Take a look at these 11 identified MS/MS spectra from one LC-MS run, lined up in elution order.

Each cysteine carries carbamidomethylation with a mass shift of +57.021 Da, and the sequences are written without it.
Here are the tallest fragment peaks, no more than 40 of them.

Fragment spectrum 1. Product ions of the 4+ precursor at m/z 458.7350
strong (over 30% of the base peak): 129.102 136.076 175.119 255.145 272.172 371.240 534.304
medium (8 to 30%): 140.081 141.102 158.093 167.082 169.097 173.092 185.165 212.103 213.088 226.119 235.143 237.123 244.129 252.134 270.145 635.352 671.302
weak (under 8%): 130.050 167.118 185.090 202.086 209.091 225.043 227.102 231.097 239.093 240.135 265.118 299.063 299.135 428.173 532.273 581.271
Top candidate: KDPNSEKPATETYVPR - 90%
Formula: C79H126N22O28
Share of listed intensity explained: 77%
Bond coverage: 7 of 15
Order not fixed by the main ion series: K1-D2, P3-E6, K7-E11
Labelled peaks: 272.172: y2, 136.076: Y immonium, 175.119: y1, 534.304: y4, 371.240: y3, 255.145: y2-NH3, 635.352: y5, 141.102: PA-CO internal, 169.097: PA internal, 237.123: TY-CO internal, 226.119: b2-H2O, 244.129: b2, 158.093: y1-NH3, 212.103: PN internal, 252.134: PAT-H2O internal, 671.302: b6, 213.088: DP internal, 173.092: AT internal, 270.145: PAT internal, 265.118: TY internal, 227.102: b2-NH3, 299.135: PNS internal, 231.097: TE internal, 185.090: DP-CO internal

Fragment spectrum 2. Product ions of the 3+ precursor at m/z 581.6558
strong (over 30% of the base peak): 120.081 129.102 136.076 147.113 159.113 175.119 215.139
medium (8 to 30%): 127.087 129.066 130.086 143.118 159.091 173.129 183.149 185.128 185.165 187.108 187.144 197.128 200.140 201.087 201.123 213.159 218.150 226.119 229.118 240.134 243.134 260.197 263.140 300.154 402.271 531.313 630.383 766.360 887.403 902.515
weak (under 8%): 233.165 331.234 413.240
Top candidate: LEEQKGSDILVEAIAK - 99%
Formula: C76H131N19O27
Share of listed intensity explained: 46%
Bond coverage: 8 of 15
Order not fixed by the main ion series: L1-E2, E3-D8
Labelled peaks: 129.102: y1-H2O, 215.139: a2, 147.113: y1, 218.150: y2, 130.086: y1-NH3, 201.123: y2-NH3, 243.134: b2, 630.383: y6, 300.154: VEA internal, 531.313: y5, 887.403: b8, 200.140: y2-H2O, 402.271: y4, 413.240: LVEA internal, 331.234: y3

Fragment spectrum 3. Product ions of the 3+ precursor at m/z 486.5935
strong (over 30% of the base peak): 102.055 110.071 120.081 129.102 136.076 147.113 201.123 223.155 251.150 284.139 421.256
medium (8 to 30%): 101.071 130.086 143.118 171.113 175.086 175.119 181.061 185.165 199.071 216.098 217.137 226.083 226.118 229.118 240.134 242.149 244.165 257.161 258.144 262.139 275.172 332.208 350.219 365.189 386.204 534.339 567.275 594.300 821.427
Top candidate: HLVALEDIYEQK - 99%
Formula: C66H104N16O21
Share of listed intensity explained: 68%
Bond coverage: 7 of 11
Order not fixed by the main ion series: H1-L2, E6-I8, Y9-E10
Labelled peaks: 110.071: H immonium, 136.076: Y immonium, 129.102: y1-H2O, 102.055: E immonium, 251.150: b2, 201.123: DI-CO internal, 147.113: y1, 223.155: a2, 284.139: y4++, 421.256: b4, 143.118: VA-CO internal, 258.144: y2-NH3, 130.086: y1-NH3, 332.208: b3-H2O, 567.275: y4, 171.113: VA internal, 350.219: b3, 101.071: Q immonium, 386.204: y3-H2O, 257.161: y2-H2O, 534.339: b5, 275.172: y2, 229.118: DI internal

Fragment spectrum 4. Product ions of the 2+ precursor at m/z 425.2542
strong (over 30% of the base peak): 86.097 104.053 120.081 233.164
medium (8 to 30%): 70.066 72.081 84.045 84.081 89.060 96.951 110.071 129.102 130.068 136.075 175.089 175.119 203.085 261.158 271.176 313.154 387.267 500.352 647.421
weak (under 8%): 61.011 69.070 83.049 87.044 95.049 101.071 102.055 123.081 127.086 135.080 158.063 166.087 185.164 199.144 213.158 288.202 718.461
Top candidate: MAFLVIR - 99%
Formula: C40H68N10O8S
Share of listed intensity explained: 67%
Bond coverage: 6 of 6
Order not fixed by the main ion series: none
Labelled peaks: 120.081: F immonium, 86.097: L/I immonium, 104.053: M immonium, 233.164: FL-CO internal, 175.119: y1, 175.089: a2, 72.081: V immonium, 203.085: b2, 647.421: y5, 261.158: FL internal, 500.352: y4, 387.267: y3, 271.176: y2-NH3, 718.461: y6, 185.164: LV-CO internal, 288.202: y2, 213.158: LV internal

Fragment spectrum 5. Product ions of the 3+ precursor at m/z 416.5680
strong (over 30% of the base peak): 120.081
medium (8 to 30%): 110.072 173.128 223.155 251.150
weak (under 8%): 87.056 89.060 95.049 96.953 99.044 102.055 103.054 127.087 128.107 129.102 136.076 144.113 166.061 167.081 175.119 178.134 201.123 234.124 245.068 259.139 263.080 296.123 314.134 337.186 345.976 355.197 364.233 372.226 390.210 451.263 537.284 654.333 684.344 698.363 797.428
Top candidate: SLIHIFFSQR - 99%
Formula: C59H90N16O14
Share of listed intensity explained: 69%
Bond coverage: 6 of 9
Order not fixed by the main ion series: S1-L2, I3-H4, S8-Q9
Labelled peaks: 120.081: F immonium, 173.128: a2, 110.072: H immonium, 251.150: IH internal, 223.155: IH-CO internal, 684.344: y5, 797.428: y6, 175.119: y1, 390.210: y3, 537.284: y4, 201.123: b2, 364.233: LIH internal, 451.263: b4

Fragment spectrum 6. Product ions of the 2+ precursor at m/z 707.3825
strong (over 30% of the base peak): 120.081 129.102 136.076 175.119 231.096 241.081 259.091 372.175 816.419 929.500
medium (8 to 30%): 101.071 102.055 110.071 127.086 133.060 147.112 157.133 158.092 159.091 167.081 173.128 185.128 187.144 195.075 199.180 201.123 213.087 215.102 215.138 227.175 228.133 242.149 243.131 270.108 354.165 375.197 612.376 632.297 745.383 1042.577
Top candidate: EELLIALQEAER - 99%
Formula: C61H104N16O22
Share of listed intensity explained: 65%
Bond coverage: 8 of 11
Order not fixed by the main ion series: Q8-E9, A10-E11
Labelled peaks: 259.091: b2, 175.119: y1, 816.419: y7, 929.500: y8, 372.175: b3, 241.081: b2-H2O, 231.096: a2, 102.055: a1, 745.383: y6, 354.165: b3-H2O, 101.071: Q immonium, 227.175: LL internal, 1042.577: y9, 243.131: EL internal, 632.297: y5, 375.197: y3, 185.128: IA internal, 199.180: LL-CO internal, 215.138: EL-CO internal, 242.149: LQ internal, 157.133: IA-CO internal, 158.092: y1-NH3

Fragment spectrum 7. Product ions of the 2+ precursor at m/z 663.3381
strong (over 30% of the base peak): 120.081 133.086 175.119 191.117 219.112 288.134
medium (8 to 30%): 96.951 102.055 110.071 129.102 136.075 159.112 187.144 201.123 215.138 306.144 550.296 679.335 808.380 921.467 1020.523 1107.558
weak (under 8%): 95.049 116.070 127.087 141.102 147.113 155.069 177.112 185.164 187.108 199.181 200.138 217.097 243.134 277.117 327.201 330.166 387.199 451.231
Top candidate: AFSVIEEVFER - 99%
Formula: C61H92N14O19
Share of listed intensity explained: 64%
Bond coverage: 8 of 10
Order not fixed by the main ion series: A1-F2, F9-E10
Labelled peaks: 120.081: F immonium, 191.117: a2, 288.134: b3-H2O, 219.112: b2, 175.119: y1, 921.467: y7, 808.380: y6, 159.112: SV-CO internal, 1107.558: y9, 306.144: b3, 679.335: y5, 215.138: IE-CO internal, 550.296: y4, 102.055: E immonium, 1020.523: y8, 243.134: IE internal, 187.108: SV internal, 277.117: FE internal, 451.231: y3, 387.199: b4-H2O

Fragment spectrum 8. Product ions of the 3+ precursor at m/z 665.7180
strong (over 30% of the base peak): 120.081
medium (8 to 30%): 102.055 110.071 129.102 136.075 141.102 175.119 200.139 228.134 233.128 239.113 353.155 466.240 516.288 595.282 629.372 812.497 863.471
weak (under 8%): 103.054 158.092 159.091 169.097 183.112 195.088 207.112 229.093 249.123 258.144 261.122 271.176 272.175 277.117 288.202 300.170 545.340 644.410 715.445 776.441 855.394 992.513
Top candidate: IWIGQNGLLSTPAVSAVIR - 90%
Formula: C91H151N25O25
Share of listed intensity explained: 17%
Bond coverage: 7 of 18
Order not fixed by the main ion series: I1-W2, I3-T11, S15-V17
Labelled peaks: 175.119: y1, 812.497: y8, 300.170: b2, 272.175: a2, 545.340: y5, 159.091: W immonium, 288.202: y2, 644.410: y6, 158.092: y1-NH3, 715.445: y7, 271.176: y2-NH3
Likely also present: THNLEPYFESFINNLR [z=3] - 239.113: b2, 353.155: b3, 466.240: b4, 516.288: y4, 595.282: b5, 629.372: y5, 776.441: y6, 855.394: b7, 863.471: y7, 992.513: y8

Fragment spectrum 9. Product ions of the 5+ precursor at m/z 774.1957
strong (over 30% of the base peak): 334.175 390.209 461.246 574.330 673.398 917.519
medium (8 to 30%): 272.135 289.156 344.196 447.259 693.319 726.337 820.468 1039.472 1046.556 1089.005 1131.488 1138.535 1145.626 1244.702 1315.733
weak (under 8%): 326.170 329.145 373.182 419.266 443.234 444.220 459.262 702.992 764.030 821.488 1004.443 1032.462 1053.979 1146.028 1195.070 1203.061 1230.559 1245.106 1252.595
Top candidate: AYVIVNDSCYHQLVTHWLNTHAVVEPFVIATNR - 90%
Formula: C176H264N48O49S
Share of listed intensity explained: 81%
Bond coverage: 12 of 32
Order not fixed by the main ion series: A1-V3, V5-H21, T31-R33
Labelled peaks: 574.330: y5, 461.246: y4, 334.175: b3, 917.519: y8, 673.398: y6, 390.209: y3, 1145.626: y10, 1046.556: y9, 820.468: y7, 1244.702: y11, 447.259: b4, 1315.733: y12, 344.196: PFV internal, 272.135: y2-NH3, 326.170: VEP internal, 459.262: y8++, 443.234: y4-H2O, 444.220: y4-NH3, 1004.443: b9-H2O, 373.182: y3-NH3, 419.266: a4, 329.145: VND internal

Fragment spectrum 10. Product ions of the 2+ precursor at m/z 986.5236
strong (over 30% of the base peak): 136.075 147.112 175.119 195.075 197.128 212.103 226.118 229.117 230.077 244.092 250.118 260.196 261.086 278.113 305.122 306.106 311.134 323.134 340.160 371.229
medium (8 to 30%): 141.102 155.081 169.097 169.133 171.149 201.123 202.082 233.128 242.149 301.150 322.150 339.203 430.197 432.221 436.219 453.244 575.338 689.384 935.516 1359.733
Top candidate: NPQLQDLDIFVNSVEIK - 99%
Formula: C88H142N22O29
Share of listed intensity explained: 39%
Bond coverage: 8 of 16
Order not fixed by the main ion series: N1-P2, Q5-I9, F10-V11, S13-E15
Labelled peaks: 340.160: b3, 323.134: b3-NH3, 147.112: y1, 212.103: b2, 260.196: y2, 371.229: y3-H2O, 195.075: b2-NH3, 301.150: VNS internal, 436.219: b4-NH3, 689.384: y6, 453.244: b4, 322.150: b3-H2O, 935.516: y8, 339.203: PQL internal, 575.338: y5

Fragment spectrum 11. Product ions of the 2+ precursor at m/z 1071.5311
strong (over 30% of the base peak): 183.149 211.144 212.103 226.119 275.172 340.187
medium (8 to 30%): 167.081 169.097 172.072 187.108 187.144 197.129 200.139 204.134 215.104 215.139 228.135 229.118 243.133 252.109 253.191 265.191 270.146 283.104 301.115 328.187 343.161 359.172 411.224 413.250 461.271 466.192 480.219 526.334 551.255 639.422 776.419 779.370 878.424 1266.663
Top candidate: [Gln->pyro-Glu]-QEPQPLEAYDLVSDLSVAGK - 90%
Formula: C95H148N22O34
Share of listed intensity explained: 15%
Bond coverage: 6 of 19
Order not fixed by the main ion series: Q1-Q4, P5-A8, Y9-V12, S13-L15, S16-V17, G19-K20
Labelled peaks: 275.172: y3, 466.192: b4, 187.108: y2-NH3, 776.419: y8, 204.134: y2, 461.271: y5, 1266.663: y12

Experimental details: Proteolysis was carried out with trypsin. Fragmentation used: HCD.